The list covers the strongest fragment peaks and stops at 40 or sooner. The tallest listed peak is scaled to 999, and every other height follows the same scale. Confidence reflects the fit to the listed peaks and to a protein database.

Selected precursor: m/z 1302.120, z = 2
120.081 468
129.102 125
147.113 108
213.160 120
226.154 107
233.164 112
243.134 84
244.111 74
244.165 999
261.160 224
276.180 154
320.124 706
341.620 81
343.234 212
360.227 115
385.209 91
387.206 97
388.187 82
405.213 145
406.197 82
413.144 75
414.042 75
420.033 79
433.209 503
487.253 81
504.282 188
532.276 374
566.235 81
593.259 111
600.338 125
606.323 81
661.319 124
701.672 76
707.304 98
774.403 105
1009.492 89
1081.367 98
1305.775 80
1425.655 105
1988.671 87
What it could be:
* GDFLVIEYLEWDNC(+57.02)YTEIVPK 90%
PTMs: carbamidomethylation on C14
Formula: C121H175N25O37S
Bond coverage: 8 of 20
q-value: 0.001
Residues whose order the peaks leave open: G1-F3, I6-E7, Y8-N13, C14-I18
Annotated peaks:
120.081 468 imm(F)
129.102 125 y(1)-H2O+
147.113 108 y(1)+
213.160 120 int LV
226.154 107 y(2)-H2O+
233.164 112 int FL-CO
243.134 84 int IE
244.111 74 n/a
244.165 999 y(2)+
261.160 224 int FL
276.180 154 n/a
320.124 706 b(3)+
341.620 81 n/a
343.234 212 y(3)+
360.227 115 int FLV
385.209 91 n/a
387.206 97 n/a
388.187 82 int IEY-H2O
405.213 145 a(4)+
406.197 82 int IEY
413.144 75 n/a
414.042 75 n/a
420.033 79 n/a
433.209 503 b(4)+
487.253 81 n/a
504.282 188 a(5)+
532.276 374 b(5)+
566.235 81 n/a
593.259 111 n/a
600.338 125 n/a
606.323 81 n/a
661.319 124 n/a
701.672 76 n/a
707.304 98 n/a
774.403 105 b(7)+
1009.492 89 y(8)+
1081.367 98 n/a
1305.775 80 n/a
1425.655 105 n/a
1988.671 87 n/a

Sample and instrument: The enzyme used for digestion was trypsin. Instrument: Orbitrap Fusion.